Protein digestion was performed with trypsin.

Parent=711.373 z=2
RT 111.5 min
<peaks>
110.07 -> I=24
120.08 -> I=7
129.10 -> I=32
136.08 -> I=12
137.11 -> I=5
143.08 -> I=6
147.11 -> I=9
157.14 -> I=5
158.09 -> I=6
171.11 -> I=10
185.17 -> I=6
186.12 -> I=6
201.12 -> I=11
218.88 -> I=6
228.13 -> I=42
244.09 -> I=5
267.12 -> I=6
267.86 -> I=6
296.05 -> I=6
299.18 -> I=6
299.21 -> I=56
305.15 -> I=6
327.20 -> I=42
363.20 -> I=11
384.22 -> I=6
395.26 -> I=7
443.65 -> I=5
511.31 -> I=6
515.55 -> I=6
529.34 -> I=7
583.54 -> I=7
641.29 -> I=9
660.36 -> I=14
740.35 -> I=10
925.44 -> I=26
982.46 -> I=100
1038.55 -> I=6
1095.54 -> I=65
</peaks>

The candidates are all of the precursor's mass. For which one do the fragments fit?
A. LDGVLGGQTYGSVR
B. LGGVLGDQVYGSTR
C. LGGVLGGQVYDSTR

LGGVLGGQVYDSTR, choice C. The b and y ion matches total 0 for A, 7 for B and 9 for C.

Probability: 99%
Annotation:
136.08 → imm(Y)
158.09 → y1-17
171.11 → b2
228.13 → b3
299.21 → a4
327.20 → b4
363.20 → y3
641.29 → y5
740.35 → y6
925.44 → y8
982.46 → y9
1095.54 → y10